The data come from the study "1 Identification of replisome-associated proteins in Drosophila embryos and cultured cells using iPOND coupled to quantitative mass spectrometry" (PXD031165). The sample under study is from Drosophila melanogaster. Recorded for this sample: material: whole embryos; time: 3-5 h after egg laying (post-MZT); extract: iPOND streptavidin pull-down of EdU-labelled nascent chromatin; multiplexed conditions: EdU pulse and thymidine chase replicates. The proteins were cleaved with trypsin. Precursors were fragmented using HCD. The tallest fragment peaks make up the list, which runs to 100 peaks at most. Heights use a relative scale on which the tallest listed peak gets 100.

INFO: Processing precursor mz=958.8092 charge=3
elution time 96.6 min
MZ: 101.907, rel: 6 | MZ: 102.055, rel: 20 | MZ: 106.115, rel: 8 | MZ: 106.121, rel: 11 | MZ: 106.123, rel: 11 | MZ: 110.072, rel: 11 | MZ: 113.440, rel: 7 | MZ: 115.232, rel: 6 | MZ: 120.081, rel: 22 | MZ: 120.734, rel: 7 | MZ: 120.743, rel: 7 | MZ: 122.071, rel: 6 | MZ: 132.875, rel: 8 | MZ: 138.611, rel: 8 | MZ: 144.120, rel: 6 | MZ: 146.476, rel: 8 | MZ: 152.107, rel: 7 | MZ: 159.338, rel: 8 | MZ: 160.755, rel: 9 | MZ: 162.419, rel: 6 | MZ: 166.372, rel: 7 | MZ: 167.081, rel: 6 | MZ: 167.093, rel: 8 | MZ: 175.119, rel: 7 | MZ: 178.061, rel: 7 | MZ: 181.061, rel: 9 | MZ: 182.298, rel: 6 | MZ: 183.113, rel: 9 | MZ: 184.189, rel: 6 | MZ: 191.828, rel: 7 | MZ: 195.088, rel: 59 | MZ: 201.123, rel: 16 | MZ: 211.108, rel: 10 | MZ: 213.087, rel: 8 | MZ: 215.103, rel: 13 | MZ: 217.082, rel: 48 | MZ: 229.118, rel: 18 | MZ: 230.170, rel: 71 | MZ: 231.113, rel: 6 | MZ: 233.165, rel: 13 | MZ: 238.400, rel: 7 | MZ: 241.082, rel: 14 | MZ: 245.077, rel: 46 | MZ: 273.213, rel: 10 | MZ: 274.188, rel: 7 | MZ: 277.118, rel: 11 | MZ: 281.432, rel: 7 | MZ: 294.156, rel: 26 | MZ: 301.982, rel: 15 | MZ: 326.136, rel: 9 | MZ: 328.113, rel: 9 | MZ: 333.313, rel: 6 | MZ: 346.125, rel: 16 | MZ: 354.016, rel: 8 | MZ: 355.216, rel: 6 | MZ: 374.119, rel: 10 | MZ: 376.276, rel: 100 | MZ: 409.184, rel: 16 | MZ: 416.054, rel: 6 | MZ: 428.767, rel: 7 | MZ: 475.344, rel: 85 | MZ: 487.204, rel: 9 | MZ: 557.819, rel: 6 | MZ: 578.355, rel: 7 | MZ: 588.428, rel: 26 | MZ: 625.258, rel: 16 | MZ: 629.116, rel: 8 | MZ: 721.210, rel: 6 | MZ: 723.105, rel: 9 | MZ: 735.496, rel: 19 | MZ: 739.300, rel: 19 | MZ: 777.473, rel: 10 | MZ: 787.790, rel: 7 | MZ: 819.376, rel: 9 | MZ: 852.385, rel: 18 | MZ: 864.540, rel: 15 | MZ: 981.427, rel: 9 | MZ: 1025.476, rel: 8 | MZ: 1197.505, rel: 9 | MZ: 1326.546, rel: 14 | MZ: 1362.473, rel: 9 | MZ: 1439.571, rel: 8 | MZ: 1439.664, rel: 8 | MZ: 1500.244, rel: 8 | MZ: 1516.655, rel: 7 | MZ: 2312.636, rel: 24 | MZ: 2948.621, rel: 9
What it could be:
#1 GHVDTDNLETDEVDEEIVEFLVK[TMT6plex], 99%
Elemental formula: C122[13C]4H197N28[15N]O47; Error: +1.3 ppm; Observed mass: 2873.406 Da; Residues the ladder does not order: G1-H2, T5-D6, T10-D11, V13-V18
Interpreted peaks:
- 102.055: E immonium
- 110.072: H immonium
- 120.081: F immonium
- 167.093: a2
- 195.088: b2
- 230.170: tag ion
- 294.156: b3
- 328.113: int ETD-H2O
- 346.125: int ETD
- 374.119: int DEE
- 376.276: y1
- 409.184: b4
- 475.344: y2
- 487.204: int DEEI
- 588.428: y3
- 625.258: b6
- 735.496: y4
- 739.300: b7
- 852.385: b8
- 864.540: y5
- 981.427: b9
- 1197.505: b11
- 1326.546: b12